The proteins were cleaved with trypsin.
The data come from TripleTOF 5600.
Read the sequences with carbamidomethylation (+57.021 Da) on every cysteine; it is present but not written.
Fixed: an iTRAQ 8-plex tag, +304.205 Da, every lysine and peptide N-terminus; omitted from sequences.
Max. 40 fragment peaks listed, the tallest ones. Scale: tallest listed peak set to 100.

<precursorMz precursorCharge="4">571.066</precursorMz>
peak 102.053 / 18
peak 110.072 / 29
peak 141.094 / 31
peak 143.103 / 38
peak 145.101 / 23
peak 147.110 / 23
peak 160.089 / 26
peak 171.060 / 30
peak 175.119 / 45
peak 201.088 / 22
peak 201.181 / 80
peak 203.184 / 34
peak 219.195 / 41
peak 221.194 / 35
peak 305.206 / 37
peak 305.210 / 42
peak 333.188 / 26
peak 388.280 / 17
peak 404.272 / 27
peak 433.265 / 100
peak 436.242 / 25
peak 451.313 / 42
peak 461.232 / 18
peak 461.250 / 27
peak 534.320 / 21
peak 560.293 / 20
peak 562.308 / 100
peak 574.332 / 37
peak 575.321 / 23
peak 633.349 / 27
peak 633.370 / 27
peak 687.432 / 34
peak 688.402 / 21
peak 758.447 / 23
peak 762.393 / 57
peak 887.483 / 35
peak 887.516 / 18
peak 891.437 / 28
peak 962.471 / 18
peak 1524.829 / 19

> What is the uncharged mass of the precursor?
2280.235 Da, obtained as 4 × (m/z − 1.00728).

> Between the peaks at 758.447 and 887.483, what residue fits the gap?
The observed gap, 129.036, agrees with the residue mass of glutamate (E), 129.043.

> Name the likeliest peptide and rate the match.
QEAEEAKEALLQASR (very strong, 99%)

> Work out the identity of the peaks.
175.119 is y1, 201.088 is internal-EA, 305.210 is cleaved tag, 333.188 is y3, 433.265 is b1, 461.250 is y4, 534.320 is a2, 562.308 is b2, 574.332 is y5, 633.349 is b3, 758.447 is y7, 762.393 is b4, 887.483 is y8, 891.437 is b5, 962.471 is b6

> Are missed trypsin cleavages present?
Count: 1. Location: after K7.

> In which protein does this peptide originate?
Moesin (Msn, P26041), residues 394 to 408.

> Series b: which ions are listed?
b1, b2, b3, b4, b5 and b6.

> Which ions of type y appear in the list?
y1, y3, y4, y5, y7 and y8.